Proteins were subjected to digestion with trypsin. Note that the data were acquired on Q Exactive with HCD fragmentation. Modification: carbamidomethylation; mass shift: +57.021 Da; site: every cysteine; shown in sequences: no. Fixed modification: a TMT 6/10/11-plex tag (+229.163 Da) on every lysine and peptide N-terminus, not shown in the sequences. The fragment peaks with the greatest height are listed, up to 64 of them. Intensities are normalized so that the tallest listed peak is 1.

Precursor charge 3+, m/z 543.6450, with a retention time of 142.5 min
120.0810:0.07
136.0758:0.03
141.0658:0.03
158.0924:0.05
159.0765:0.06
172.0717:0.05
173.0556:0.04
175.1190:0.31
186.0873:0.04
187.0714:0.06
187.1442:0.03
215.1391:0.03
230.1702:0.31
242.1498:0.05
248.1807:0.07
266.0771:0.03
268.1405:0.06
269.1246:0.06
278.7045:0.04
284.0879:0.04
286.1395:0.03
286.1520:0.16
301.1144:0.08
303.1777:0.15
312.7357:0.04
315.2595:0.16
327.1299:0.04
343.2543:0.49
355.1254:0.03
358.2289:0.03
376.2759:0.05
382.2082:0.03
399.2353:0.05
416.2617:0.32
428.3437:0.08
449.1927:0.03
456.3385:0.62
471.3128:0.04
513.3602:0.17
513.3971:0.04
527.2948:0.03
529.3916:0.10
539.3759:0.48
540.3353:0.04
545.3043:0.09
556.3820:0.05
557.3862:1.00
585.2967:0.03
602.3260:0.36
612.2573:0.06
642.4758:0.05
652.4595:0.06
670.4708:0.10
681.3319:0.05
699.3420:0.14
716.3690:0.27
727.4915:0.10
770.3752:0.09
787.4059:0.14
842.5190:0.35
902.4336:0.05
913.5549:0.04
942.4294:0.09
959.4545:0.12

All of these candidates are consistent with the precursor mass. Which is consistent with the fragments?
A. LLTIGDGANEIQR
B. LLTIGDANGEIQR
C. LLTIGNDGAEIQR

It's B: LLTIGDANGEIQR.

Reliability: firm
What each peak is: 557.39 b3, 456.34 b2, 343.25 b1, 539.38 b3-H2O, 602.33 y5, 842.52 b6, 416.26 y3, 175.12 y1, 230.17 tag ion, 716.37 y6, 315.26 a1, 286.15 y2-NH3, 303.18 y2, 699.34 y6-NH3, 787.41 y7, 959.45 y9, 727.49 b5, 670.47 b4, 529.39 a3, 770.38 y7-NH3, 545.30 y4, 942.43 y9-NH3, 428.34 a2, 301.11 internal DAN, 187.07 internal DA, 652.46 b4-H2O, 159.08 internal DA-CO, 158.09 y1-NH3, 172.07 internal NG, 242.15 internal IQ, 642.48 a4, 902.43 y8, 399.24 y3-NH3, 173.06 internal GD, 913.55 b7, 186.09 internal AN, 187.14 internal LT-CO, 215.14 internal LT, 286.14 internal IGD, 585.30 y5-NH3, 527.29 y4-H2O